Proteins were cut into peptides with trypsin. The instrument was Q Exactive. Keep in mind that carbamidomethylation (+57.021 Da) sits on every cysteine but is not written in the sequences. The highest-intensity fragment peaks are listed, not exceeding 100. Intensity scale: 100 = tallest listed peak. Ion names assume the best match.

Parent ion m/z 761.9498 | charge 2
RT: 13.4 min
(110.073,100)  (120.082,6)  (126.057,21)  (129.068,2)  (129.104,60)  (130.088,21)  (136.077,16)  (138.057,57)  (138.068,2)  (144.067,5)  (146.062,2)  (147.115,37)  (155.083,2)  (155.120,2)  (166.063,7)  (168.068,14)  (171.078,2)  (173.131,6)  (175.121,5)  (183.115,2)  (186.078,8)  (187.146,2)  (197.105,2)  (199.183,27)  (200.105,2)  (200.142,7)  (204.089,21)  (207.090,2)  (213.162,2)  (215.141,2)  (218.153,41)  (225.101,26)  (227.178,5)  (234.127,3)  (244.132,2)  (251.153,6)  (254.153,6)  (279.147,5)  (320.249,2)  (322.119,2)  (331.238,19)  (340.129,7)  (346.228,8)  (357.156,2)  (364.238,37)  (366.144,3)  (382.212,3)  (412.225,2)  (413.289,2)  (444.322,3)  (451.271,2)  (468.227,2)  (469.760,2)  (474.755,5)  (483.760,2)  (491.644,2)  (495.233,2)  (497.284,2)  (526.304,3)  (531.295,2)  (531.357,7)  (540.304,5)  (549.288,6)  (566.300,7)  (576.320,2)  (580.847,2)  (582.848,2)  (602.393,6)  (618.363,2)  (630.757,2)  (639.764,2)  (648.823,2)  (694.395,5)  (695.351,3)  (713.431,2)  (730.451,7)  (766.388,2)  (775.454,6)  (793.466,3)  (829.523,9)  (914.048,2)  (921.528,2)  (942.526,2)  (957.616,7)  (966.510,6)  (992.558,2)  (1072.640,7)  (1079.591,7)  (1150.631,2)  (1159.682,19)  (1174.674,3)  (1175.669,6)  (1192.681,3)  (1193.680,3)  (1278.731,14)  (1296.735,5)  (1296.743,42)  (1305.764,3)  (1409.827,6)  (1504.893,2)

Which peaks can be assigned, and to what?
{"147.115": "y1+ +K", "218.153": "y2+ +A", "331.238": "y3+ +L", "444.322": "y4+ +L", "531.357": "y5+ +S", "602.393": "y6+ +A", "730.451": "y7+ +Q", "829.523": "y8+ +V", "957.616": "y9+ +K", "1072.640": "y10+ +D", "1159.682": "y11+ +S", "1296.735": "y12+ +H", "1409.827": "y13+ +I", "227.178": "b2+ +II", "364.238": "b3+ +H", "451.271": "b4+ +S", "566.300": "b5+ +D", "694.395": "b6+ +K", "793.466": "b7+ +V", "921.528": "b8+ +Q", "992.558": "b9+ +A", "1079.591": "b10+ +S", "540.304": "b10++", "1192.681": "b11+ +L", "1305.764": "b12+ +L", "129.104": "y1-H2O+", "130.088": "y1-NH3+", "200.142": "y2-H2O+", "713.431": "y7-NH3+", "1278.731": "y12-H2O+", "346.228": "b3-H2O+", "775.454": "b7-H2O+", "531.295": "b10-H2O++", "1174.674": "b11-H2O+", "199.183": "a2+", "197.105": "int HS-CO", "200.105": "int QA", "207.090": "int HS-H2O", "225.101": "int HS", "244.132": "int DK", "251.153": "int IH", "322.119": "int HSD-H2O", "340.129": "int HSD", "468.227": "int HSDK", "110.073": "immonium H", "1193.680": "b11+ isotope"}

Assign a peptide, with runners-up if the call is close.
- IIHSDKVQASLLAK | 99%

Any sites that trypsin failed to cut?
Missed cleavages: 1; C-terminal to K6.

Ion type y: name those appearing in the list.
y1, y2, y3, y4, y5, y6, y7, y8, y9, y10, y11, y12 and y13.

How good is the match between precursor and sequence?
The computed m/z is 761.9512; the error is therefore -1.9 ppm.

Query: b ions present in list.
b2, b3, b4, b5, b6, b7, b8, b9, b10, b11 and b12.